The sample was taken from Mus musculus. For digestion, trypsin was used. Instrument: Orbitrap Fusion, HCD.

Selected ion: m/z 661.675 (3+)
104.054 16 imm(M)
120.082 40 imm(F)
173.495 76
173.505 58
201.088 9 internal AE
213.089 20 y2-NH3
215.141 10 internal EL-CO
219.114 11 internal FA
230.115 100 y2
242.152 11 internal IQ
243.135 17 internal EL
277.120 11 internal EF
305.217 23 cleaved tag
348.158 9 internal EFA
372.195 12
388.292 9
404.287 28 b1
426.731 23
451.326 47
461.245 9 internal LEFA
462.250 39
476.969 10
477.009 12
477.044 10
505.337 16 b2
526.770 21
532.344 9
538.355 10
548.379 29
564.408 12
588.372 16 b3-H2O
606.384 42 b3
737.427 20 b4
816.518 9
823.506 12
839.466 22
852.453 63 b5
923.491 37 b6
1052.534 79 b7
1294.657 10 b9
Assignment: [TMTpro]-VTTMDAELEFAIQPN
Conf.: almost certain, 99%
Cleavages seen: 9 of 14
Cleavage: one end was not made by the enzyme
Order not shown by the fragments: L8-E9, F10-Q13, P14-N15